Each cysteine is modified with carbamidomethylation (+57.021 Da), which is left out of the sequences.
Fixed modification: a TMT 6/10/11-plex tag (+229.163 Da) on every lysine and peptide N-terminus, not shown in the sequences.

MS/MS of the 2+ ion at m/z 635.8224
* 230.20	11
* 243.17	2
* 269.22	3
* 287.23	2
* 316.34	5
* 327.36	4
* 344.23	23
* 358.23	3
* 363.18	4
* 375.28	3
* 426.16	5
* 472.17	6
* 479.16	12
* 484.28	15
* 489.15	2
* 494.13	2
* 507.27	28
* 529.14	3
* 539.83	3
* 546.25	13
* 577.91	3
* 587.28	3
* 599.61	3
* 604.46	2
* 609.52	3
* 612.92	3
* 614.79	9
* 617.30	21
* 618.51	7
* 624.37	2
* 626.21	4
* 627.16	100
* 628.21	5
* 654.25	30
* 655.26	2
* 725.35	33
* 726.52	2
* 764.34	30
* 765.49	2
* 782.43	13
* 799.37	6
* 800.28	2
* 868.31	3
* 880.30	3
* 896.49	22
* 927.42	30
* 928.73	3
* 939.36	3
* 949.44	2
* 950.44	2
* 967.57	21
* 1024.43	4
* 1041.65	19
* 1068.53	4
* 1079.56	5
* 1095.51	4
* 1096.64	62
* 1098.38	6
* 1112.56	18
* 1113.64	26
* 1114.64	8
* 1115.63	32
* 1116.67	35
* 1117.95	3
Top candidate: NYFAGNAER [near certain, 99%]
PTMs: only the fixed ones
Calculated mass: 1269.6305 Da
Mass error: -0.2 ppm
Share of listed intensity explained: 64%
Backbone bonds with an ion: 8 of 8
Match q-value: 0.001
Taxon: Paratrimastix pyriformis
Neutral mass: 1269.630 Da
Order not fixed by the main ion series: none
Peak annotations: y2-NH3+ (287.23) | a1+ (316.34) | b1+ (344.23) | y3-NH3+ (358.23) | y3+ (375.28) | y4-NH3+ (472.17) | a2+ (479.16) | b2+ (507.27) | y5-NH3+ (529.14) | y5+ (546.25) | y6+ (617.30) | p-H2O++ (627.16) | b3+ (654.25) | b3+ isotope (655.26) | b4+ (725.35) | b4+ isotope (726.52) | y7+ (764.34) | b5+ (782.43) | b6+ (896.49) | y8+ (927.42) | b7-H2O+ (949.44) | b7-NH3+ (950.44) | b7+ (967.57) | a8+ (1068.53) | b8-NH3+ (1079.56) | b8+ (1096.64)

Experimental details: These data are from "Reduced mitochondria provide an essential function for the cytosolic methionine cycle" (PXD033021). The sample was sourced from Paratrimastix pyriformis. Experimental condition: material: cells; tmt channels: differential centrifugation subcellular fractions (LOPIT). Protease: trypsin. Mass spectrometer: Orbitrap Fusion. Fragmentation method: CID. Fragments were measured at unit resolution, so match them within 0.5 m/z.